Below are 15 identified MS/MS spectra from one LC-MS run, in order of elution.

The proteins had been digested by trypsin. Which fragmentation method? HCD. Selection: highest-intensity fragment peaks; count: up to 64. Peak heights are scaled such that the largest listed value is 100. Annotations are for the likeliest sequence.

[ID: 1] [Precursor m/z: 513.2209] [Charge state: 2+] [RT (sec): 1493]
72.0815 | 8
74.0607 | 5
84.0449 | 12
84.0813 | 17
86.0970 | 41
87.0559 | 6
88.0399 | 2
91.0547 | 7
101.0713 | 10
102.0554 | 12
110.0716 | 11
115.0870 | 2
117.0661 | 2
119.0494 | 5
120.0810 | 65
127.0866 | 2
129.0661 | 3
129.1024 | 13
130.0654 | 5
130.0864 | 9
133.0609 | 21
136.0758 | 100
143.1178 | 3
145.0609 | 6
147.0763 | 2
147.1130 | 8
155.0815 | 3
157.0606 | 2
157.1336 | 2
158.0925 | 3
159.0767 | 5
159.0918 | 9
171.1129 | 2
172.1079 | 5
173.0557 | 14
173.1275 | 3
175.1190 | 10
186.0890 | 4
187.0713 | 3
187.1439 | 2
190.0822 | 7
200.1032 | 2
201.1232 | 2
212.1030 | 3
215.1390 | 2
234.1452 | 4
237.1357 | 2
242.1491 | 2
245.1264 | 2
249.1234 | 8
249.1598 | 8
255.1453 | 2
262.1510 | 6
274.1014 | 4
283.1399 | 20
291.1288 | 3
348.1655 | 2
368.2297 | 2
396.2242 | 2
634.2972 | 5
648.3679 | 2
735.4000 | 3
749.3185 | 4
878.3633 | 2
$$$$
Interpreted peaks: 175.1190 y1, 262.1510 y2, 634.2972 y5, 749.3185 y6, 878.3633 y7, 158.0925 y1-NH3, 245.1264 y2-NH3, 249.1234 a2, 84.0449 immonium E-H2O, 88.0399 immonium D, 102.0554 immonium E, 120.0810 immonium F, 159.0918 immonium W
ID: FEDGWESR
Confidence: high, 99%
Neutral mass: 1024.427 Da; Stretches of unproven order: G4-E6

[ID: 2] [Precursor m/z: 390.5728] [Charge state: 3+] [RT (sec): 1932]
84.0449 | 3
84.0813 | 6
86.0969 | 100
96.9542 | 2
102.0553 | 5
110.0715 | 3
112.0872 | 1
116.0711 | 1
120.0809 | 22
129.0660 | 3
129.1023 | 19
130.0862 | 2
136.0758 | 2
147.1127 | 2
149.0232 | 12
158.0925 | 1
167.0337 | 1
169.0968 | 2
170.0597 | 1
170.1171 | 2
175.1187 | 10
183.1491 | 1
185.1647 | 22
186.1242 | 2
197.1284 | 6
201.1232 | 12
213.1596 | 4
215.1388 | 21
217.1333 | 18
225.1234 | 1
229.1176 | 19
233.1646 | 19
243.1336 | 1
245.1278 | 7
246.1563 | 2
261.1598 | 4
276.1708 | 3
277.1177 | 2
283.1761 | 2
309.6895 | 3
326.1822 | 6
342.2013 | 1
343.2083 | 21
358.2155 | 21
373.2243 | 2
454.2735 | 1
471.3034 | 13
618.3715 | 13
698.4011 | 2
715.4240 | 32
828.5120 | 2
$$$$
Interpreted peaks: 175.1187 y1, 246.1563 y2, 343.2083 y3, 471.3034 y4, 618.3715 y5, 309.6895 y5^2+, 715.4240 y6, 358.2155 y6^2+, 828.5120 y7, 213.1596 b2, 342.2013 b3, 158.0925 y1-NH3, 326.1822 y3-NH3, 454.2735 y4-NH3, 698.4011 y6-NH3, 185.1647 a2, 169.0968 PA internal, 201.1232 VE-CO internal, 215.1388 EI-CO internal, 217.1333 PF-CO internal, 225.1234 EI-H2O internal, 229.1176 VE internal, 243.1336 EI internal, 245.1278 PF internal, 276.1708 FK internal, 373.2243 PFK internal, 84.0449 immonium E-H2O, 84.0813 immonium K-NH3, 86.0969 immonium L/I, 102.0553 immonium E, 112.0872 immonium R-NH3, 120.0809 immonium F
ID: LVEIPFKPAR
Confidence: high, 99%
Neutral mass: 1168.697 Da; Stretches of unproven order: L1-V2

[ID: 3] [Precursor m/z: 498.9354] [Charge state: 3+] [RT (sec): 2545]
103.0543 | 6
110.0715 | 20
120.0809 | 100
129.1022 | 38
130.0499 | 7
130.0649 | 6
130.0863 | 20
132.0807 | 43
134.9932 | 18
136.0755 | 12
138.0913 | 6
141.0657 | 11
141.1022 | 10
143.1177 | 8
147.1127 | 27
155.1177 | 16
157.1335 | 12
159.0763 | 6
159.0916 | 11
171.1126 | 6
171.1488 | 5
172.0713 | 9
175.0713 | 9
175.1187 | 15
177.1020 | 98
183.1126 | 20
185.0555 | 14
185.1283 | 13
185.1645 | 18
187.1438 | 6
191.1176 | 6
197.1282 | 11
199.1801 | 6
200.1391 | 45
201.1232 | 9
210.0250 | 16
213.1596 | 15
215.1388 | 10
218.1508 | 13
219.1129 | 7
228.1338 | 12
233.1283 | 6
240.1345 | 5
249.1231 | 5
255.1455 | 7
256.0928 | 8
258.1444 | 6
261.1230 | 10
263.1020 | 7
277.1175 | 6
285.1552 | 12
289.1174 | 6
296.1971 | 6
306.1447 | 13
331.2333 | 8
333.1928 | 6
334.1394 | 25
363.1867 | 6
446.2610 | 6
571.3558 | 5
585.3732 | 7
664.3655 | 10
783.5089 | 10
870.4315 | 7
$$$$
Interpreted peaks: 147.1127 y1, 363.1867 y3, 870.4315 y7, 228.1338 b2, 129.1022 y1-H2O, 130.0863 y1-NH3, 306.1447 y5-H2O^2+, 200.1391 a2, 110.0715 immonium H
ID: NLLNGLLQEHTDK
Confidence: fairly high, 90%
Neutral mass: 1493.784 Da; Stretches of unproven order: N1-L2, L3-L6, L7-H10, T11-D12

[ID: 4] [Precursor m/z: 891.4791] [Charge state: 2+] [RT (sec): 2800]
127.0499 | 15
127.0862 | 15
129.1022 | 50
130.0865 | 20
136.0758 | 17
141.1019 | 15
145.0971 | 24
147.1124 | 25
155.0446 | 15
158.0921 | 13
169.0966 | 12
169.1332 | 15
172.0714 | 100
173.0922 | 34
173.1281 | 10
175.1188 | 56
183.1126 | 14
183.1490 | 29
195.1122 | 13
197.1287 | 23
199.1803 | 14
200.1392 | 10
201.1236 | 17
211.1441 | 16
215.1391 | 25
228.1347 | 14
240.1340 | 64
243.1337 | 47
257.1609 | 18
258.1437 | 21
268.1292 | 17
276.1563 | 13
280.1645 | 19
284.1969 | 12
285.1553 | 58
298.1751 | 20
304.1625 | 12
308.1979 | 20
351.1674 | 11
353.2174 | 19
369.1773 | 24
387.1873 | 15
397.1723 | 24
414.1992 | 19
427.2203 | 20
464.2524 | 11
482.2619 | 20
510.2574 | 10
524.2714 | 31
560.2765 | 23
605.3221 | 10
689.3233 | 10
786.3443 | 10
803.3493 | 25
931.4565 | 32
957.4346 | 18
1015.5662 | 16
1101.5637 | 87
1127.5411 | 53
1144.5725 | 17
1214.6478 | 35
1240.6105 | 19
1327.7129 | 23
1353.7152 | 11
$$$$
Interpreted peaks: 147.1124 y1, 276.1563 y2, 605.3221 y5, 1015.5662 y9, 173.0922 b2, 129.1022 y1-H2O, 130.0865 y1-NH3, 258.1437 y2-H2O, 387.1873 y3-H2O, 1327.7129 y12-NH3, 145.0971 a2
ID: TAAPPLTDPVTLTVEEK
Confidence: fairly high, 90%
Neutral mass: 1780.944 Da; Stretches of unproven order: T1-A2, A3-D8, P9-L12, T13-E15

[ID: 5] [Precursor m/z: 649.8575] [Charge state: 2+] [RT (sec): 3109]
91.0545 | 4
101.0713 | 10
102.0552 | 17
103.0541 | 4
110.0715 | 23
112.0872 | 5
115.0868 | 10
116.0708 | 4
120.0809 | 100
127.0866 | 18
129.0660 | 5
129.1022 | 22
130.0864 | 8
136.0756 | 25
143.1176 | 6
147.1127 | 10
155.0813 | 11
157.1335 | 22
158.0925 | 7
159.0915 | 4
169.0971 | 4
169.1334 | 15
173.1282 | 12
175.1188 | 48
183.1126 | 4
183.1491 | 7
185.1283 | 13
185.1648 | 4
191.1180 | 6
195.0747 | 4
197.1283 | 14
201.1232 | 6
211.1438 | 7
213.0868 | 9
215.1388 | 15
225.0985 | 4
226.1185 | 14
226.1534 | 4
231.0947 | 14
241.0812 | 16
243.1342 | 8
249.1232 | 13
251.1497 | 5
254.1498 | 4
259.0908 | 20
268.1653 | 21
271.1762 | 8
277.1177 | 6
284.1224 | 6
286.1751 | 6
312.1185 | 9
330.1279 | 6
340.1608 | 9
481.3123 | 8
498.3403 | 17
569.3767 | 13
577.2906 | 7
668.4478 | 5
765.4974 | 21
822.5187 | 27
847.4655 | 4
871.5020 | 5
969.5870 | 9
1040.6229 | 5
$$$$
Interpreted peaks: 175.1188 y1, 498.3403 y4, 569.3767 y5, 668.4478 y6, 765.4974 y7, 822.5187 y8, 969.5870 y9, 1040.6229 y10, 259.0908 b2, 330.1279 b3, 158.0925 y1-NH3, 271.1762 y2-NH3, 481.3123 y4-NH3, 241.0812 b2-H2O, 312.1185 b3-H2O, 102.0552 a1, 231.0947 a2, 127.0866 GP-CO internal, 155.0813 GP internal, 169.0971 AP internal, 169.1334 PV-CO internal, 183.1491 PL-CO internal, 197.1283 PV internal, 211.1438 PL internal, 254.1498 GPV internal, 268.1653 PVA internal, 112.0872 immonium R-NH3, 120.0809 immonium F
ID: EEAFGPVAPLLR
Confidence: high, 99%
Neutral mass: 1297.700 Da; Stretches of unproven order: P9-L11

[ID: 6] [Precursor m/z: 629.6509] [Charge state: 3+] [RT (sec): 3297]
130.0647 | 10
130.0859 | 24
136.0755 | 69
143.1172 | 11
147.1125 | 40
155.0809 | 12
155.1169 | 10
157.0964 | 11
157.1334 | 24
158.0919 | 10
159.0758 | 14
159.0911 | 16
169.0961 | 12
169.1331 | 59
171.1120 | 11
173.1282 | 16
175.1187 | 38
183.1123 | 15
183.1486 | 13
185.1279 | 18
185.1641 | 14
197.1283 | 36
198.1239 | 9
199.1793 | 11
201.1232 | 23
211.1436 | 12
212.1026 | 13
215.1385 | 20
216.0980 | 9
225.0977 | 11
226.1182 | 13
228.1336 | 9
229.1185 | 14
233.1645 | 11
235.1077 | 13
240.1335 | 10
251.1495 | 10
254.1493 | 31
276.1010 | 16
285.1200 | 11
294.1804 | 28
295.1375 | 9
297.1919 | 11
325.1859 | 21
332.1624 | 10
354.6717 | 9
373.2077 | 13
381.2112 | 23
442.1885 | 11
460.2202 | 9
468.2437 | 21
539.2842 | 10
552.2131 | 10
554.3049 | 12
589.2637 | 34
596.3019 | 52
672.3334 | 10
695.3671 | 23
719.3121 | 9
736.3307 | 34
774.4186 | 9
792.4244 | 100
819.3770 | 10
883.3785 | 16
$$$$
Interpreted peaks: 147.1125 y1, 294.1804 y2, 381.2112 y3, 468.2437 y4, 539.2842 y5, 596.3019 y6, 695.3671 y7, 792.4244 y8, 185.1279 b2, 332.1624 b3, 460.2202 b4, 589.2637 b5, 736.3307 b6, 130.0859 y1-NH3, 774.4186 y8-H2O, 672.3334 b6-CH4SO, 157.1334 a2, 216.0980 GAS internal, 228.1336 VGA internal, 254.1493 PVG internal, 325.1859 PVGA internal, 552.2131 M[Oxidation]QEF internal
ID: LAM[Oxidation]QEFM[Oxidation]VLPVGASSFK
Confidence: high, 99%
Neutral mass: 1885.931 Da; Stretches of unproven order: L1-A2, M7-L9

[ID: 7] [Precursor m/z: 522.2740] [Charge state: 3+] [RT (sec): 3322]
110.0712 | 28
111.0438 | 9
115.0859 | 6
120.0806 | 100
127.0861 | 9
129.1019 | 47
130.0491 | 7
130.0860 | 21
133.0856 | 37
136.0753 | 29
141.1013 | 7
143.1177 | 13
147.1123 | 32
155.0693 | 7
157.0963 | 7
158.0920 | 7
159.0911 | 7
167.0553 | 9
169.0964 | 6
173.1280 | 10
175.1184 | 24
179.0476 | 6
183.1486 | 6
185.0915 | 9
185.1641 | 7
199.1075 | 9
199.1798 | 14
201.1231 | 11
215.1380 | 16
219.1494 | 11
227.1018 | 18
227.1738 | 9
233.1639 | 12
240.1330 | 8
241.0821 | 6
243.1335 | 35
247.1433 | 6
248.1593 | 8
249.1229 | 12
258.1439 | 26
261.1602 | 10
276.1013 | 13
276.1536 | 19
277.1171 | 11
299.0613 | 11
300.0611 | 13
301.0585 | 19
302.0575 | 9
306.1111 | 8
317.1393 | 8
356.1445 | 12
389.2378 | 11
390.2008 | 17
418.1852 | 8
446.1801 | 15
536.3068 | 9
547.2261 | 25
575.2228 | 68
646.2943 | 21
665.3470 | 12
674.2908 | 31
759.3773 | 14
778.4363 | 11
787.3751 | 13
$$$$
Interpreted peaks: 147.1123 y1, 276.1536 y2, 389.2378 y3, 536.3068 y4, 665.3470 y5, 778.4363 y6, 317.1393 b2, 446.1801 b3, 575.2228 b4, 674.2908 b5, 787.3751 b6, 129.1019 y1-H2O, 130.0860 y1-NH3, 258.1439 y2-H2O, 418.1852 a3, 547.2261 a4, 646.2943 a5, 759.3773 a6, 390.2008 LEF internal, 120.0806 immonium F
ID: RC[Carbamidomethyl]EEVLLEFIEK
Confidence: high, 99%
Neutral mass: 1563.800 Da; Stretches of unproven order: R1-C2

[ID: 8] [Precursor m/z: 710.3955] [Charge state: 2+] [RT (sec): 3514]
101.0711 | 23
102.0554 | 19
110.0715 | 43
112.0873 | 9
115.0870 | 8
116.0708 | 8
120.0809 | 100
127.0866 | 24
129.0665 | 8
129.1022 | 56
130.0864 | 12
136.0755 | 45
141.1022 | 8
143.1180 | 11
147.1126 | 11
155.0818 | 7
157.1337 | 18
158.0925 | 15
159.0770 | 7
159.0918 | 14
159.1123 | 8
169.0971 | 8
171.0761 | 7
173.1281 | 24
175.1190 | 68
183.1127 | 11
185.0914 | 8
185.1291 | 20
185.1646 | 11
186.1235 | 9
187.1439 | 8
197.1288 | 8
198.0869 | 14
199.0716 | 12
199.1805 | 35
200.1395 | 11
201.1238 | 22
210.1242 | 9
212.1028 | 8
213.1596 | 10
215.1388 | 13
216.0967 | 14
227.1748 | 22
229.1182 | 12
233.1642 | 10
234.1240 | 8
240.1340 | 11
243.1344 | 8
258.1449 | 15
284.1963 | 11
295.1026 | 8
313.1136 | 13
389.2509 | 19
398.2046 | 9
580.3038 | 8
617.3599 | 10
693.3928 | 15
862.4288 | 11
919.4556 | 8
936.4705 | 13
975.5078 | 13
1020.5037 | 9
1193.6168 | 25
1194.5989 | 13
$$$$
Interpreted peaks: 175.1190 y1, 580.3038 y4, 693.3928 y5, 936.4705 y7, 1193.6168 y10, 227.1748 b2, 158.0925 y1-NH3, 919.4556 y7-NH3, 199.1805 a2, 240.1340 LSG-H2O internal, 258.1449 LSG internal, 101.0711 immonium Q, 102.0554 immonium E, 112.0873 immonium R-NH3, 136.0755 immonium Y
ID: ILSGLQDIEYLR
Confidence: fairly high, 90%
Neutral mass: 1418.776 Da; Stretches of unproven order: S3-L5, Q6-D7, E9-L11

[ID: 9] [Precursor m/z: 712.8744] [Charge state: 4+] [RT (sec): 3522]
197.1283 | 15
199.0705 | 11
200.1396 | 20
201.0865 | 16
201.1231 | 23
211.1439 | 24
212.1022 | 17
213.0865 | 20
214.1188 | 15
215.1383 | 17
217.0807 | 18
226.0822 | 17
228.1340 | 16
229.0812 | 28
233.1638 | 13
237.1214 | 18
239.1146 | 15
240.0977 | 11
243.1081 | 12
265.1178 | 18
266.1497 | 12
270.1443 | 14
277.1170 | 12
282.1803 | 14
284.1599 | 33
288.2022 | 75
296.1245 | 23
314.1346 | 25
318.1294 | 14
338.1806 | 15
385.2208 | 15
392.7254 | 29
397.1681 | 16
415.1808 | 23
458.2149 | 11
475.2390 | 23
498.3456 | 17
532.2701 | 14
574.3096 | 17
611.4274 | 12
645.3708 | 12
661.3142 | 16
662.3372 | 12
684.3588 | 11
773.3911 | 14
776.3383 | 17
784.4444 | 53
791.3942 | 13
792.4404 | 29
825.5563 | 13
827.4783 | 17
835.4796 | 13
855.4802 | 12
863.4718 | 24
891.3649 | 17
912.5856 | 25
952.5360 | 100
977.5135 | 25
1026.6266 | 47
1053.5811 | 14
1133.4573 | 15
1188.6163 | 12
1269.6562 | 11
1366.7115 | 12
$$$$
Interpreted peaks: 338.1806 y2, 475.2390 y3, 574.3096 y4, 784.4444 y6, 392.7254 y6^2+, 855.4802 y7, 952.5360 y8, 1053.5811 y9, 1269.6562 y11, 1366.7115 y12, 385.2208 b3, 645.3708 b5, 792.4404 b6, 863.4718 b7, 977.5135 b8, 458.2149 y3-NH3, 1188.6163 b10-H2O, 201.1231 a2, 835.4796 a7, 266.1497 PAP internal, 270.1443 TPA internal, 282.1803 APL internal, 296.1245 PSE-H2O internal, 314.1346 PSE internal, 318.1294 SET internal, 415.1808 PSET internal
ID: IDRIFFANQTYLPSETPAPLVHYR
Confidence: high, 99%
Neutral mass: 2847.468 Da; Stretches of unproven order: I1-R3, I4-F5, Q9-L12, S14-E15, P19-L20, Y23-R24

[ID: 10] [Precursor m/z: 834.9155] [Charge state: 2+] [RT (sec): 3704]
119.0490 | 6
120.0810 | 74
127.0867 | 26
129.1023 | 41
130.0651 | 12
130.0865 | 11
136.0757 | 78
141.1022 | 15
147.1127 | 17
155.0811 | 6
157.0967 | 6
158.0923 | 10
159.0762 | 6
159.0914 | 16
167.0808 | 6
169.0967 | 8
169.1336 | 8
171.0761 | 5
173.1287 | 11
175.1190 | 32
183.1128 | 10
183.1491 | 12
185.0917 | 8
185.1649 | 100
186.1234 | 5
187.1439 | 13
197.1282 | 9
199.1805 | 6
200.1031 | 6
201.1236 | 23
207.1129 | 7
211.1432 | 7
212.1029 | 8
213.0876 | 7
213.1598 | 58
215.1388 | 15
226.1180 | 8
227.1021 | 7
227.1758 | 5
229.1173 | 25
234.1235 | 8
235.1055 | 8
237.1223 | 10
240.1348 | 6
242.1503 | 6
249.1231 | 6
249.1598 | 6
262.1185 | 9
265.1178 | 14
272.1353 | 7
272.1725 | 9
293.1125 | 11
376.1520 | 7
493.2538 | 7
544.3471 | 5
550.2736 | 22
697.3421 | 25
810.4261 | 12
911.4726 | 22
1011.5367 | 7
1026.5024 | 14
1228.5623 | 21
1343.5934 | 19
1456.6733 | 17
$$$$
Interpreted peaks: 175.1190 y1, 493.2538 y4, 550.2736 y5, 697.3421 y6, 810.4261 y7, 911.4726 y8, 1026.5024 y9, 1228.5623 y11, 1343.5934 y12, 1456.6733 y13, 213.1598 b2, 158.0923 y1-NH3, 272.1353 y2-NH3, 185.1649 a2, 187.1439 TL-CO internal, 197.1282 TL-H2O internal, 201.1236 LD-CO internal, 215.1388 TL internal, 229.1173 LD internal, 234.1235 FN-CO internal, 262.1185 FN internal, 120.0810 immonium F
ID: IVLDSDDTLFGGFNR
Confidence: high, 99%
Neutral mass: 1667.816 Da; Stretches of unproven order: I1-V2, S5-D6, G12-N14

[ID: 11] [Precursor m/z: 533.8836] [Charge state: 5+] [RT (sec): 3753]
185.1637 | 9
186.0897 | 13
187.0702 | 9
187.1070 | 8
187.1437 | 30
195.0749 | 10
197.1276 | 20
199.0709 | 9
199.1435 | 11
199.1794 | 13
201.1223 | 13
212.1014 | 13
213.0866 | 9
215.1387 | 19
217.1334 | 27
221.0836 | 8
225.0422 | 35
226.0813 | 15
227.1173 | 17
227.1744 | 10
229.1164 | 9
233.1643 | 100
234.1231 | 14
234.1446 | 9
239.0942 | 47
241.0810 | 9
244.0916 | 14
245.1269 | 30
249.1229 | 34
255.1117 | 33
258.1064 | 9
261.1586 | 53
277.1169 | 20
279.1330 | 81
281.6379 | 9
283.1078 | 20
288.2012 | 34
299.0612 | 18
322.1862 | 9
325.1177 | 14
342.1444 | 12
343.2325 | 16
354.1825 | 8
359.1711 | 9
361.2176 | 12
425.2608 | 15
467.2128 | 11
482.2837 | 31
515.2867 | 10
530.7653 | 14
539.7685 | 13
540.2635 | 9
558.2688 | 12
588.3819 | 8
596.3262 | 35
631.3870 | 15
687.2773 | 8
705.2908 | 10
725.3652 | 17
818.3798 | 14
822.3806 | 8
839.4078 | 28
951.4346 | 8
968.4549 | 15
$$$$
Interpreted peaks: 288.2012 y2, 425.2608 y3, 482.2837 y4, 596.3262 y5, 725.3652 y6, 839.4078 y7, 968.4549 y8, 558.2688 y9^2+, 212.1014 b2, 359.1711 b3, 354.1825 y6-H2O^2+, 822.3806 y7-NH3, 951.4346 y8-NH3, 195.0749 b2-NH3, 342.1444 b3-NH3
ID: NPFLFKSNKFLTLFENENGHIR
Confidence: fairly high, 90%
Neutral mass: 2664.382 Da; Stretches of unproven order: N1-P2, L4-L13, I21-R22

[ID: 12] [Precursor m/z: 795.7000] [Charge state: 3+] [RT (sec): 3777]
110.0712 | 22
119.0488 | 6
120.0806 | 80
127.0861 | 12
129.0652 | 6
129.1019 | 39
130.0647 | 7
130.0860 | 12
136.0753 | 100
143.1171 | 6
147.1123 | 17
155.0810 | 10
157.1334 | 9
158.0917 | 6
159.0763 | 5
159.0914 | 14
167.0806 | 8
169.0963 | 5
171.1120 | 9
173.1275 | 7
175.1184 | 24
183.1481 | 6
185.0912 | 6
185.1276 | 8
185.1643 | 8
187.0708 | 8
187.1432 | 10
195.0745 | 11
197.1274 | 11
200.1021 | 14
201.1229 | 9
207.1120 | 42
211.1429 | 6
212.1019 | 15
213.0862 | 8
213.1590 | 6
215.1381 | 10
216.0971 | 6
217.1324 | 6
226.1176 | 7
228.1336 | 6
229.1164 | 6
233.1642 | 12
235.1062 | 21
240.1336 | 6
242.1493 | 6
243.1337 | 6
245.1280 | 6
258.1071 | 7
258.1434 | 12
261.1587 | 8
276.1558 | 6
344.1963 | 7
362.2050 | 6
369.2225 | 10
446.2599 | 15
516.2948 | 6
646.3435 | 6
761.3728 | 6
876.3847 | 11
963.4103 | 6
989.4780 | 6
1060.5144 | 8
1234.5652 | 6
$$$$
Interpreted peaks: 147.1123 y1, 276.1558 y2, 446.2599 y4, 646.3435 y6, 761.3728 y7, 876.3847 y8, 989.4780 y9, 1060.5144 y10, 235.1062 b2, 963.4103 b10, 129.1019 y1-H2O, 130.0860 y1-NH3, 258.1434 y2-H2O, 207.1120 a2, 143.1171 GL-CO internal, 157.1334 AI-CO internal, 159.0763 TG internal, 171.1120 GL internal, 185.1276 AI internal, 187.0708 DA internal, 200.1021 AQ internal, 201.1229 ID-CO internal, 215.1381 LE-CO internal, 216.0971 NT internal, 229.1164 ID internal, 243.1337 LE internal, 258.1071 AEG internal, 120.0806 immonium F, 136.0753 immonium Y
ID: SFGNTGDVNAYAQAIDDAEGLEK
Confidence: fairly high, 90%
Neutral mass: 2384.078 Da; Stretches of unproven order: S1-F2, G3-A10, Y11-Q13, A18-E19, G20-L21

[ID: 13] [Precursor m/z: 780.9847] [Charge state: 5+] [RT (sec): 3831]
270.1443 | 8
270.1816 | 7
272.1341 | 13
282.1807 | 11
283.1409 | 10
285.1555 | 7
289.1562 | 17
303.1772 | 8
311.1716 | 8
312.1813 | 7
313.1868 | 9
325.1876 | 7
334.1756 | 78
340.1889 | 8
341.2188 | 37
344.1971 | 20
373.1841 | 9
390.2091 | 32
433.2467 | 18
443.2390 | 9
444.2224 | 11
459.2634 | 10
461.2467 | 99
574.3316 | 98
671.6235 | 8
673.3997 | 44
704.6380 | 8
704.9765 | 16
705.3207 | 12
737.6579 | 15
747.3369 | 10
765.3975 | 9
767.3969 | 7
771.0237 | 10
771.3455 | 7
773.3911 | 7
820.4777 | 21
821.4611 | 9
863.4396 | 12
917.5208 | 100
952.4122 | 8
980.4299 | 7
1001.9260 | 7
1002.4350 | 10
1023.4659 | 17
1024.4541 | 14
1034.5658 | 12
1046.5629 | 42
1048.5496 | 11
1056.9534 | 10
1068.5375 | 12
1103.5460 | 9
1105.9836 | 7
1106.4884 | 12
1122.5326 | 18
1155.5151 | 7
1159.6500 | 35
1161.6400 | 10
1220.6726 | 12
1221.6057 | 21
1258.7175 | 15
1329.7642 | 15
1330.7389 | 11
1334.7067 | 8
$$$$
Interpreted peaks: 390.2091 y3, 461.2467 y4, 574.3316 y5, 673.3997 y6, 820.4777 y7, 917.5208 y8, 459.2634 y8^2+, 1046.5629 y9, 1159.6500 y10, 1258.7175 y11, 1329.7642 y12, 334.1756 b3, 433.2467 b4, 272.1341 y2-NH3, 373.1841 y3-NH3, 443.2390 y4-H2O, 444.2224 y4-NH3, 952.4122 b16-NH3^2+, 313.1868 VVN internal, 340.1889 IEP internal, 344.1971 PFV internal
ID: AYVVVNDSC[Carbamidomethyl]YHQLM[Oxidation]SHWLNTHAVIEPFVIATNR
Confidence: fairly high, 90%
Neutral mass: 3899.887 Da; Stretches of unproven order: A1-V3, V5-H21, T31-R33

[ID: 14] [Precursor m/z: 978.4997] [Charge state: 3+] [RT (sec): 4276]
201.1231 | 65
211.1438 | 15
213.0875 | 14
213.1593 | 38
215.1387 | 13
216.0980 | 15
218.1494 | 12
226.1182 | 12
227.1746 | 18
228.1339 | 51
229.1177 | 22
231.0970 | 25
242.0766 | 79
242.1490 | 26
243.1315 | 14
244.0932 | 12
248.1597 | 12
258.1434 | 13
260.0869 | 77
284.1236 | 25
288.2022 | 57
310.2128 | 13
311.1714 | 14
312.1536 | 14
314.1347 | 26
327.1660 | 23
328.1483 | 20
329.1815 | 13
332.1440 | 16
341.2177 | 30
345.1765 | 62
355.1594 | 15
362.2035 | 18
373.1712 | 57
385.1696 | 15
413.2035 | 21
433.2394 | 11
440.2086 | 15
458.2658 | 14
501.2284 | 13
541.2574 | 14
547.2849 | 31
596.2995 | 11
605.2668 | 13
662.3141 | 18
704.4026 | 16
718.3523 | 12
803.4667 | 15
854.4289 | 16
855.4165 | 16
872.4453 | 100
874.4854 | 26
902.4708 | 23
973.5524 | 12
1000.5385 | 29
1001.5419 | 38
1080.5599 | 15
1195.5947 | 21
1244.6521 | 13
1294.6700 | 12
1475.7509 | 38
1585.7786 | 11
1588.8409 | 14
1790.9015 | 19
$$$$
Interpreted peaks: 248.1597 y2, 362.2035 y3, 433.2394 y4, 547.2849 y5, 662.3141 y6, 872.4453 y8, 1000.5385 y9, 1244.6521 y11, 1475.7509 y14, 1588.8409 y15, 1790.9015 y17, 260.0869 b3, 373.1712 b4, 345.1765 y3-NH3, 854.4289 y8-H2O, 855.4165 y8-NH3, 242.0766 b3-H2O, 355.1594 b4-H2O, 596.2995 b7-H2O, 201.1231 VT internal, 211.1438 PI internal, 213.0875 TE-H2O internal, 216.0980 NT internal, 227.1746 IL internal, 228.1339 GAV internal, 229.1177 DI internal, 231.0970 TE internal, 242.1490 LGA internal, 258.1434 IGS internal, 314.1347 TET-H2O internal, 329.1815 GAVT internal, 332.1440 TET internal, 341.2177 LGAV internal
ID: GSDILGAVTETVSDIGSSMIKPIDNANTK
Confidence: fairly high, 90%
Neutral mass: 2932.477 Da; Stretches of unproven order: G1-D3, L5-V12, S13-D14, G16-S18, M19-I20, P22-I23, T28-K29

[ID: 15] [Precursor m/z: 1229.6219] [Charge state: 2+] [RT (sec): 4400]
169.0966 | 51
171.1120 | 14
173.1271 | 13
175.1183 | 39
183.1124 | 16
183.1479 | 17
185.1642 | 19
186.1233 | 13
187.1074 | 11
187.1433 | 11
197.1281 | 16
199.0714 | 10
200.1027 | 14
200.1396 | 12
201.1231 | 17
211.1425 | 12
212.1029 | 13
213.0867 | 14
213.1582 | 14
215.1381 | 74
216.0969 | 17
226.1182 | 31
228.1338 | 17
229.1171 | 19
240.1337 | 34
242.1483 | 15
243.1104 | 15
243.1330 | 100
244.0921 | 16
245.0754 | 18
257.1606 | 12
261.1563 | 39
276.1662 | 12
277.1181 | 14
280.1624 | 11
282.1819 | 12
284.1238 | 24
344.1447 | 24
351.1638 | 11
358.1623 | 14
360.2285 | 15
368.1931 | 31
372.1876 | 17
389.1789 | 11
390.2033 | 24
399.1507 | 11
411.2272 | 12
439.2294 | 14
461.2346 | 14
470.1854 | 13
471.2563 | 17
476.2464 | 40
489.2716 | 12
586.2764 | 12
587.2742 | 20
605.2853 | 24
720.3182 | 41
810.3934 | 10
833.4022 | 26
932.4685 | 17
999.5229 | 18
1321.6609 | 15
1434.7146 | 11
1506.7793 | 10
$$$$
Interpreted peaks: 261.1563 y2, 476.2464 y4, 605.2853 y5, 720.3182 y6, 833.4022 y7, 932.4685 y8, 1321.6609 y11, 243.1330 b2, 586.2764 b5, 372.1876 y3-NH3, 587.2742 y5-H2O, 215.1381 a2, 240.1337 PAA internal, 284.1238 DPA internal, 344.1447 IDD internal, 358.1623 EID internal, 360.2285 FLV internal, 368.1931 PAAQ internal, 390.2033 IEF internal, 399.1507 DDPA internal, 439.2294 PAAQA internal, 489.2716 EFLV internal
ID: IEIDDPAAQAIEFLVIDESQNK
Confidence: fairly high, 90%
Neutral mass: 2457.229 Da; Stretches of unproven order: I1-E2, I3-D5, P6-I11, E12-L14, S19-Q20, N21-K22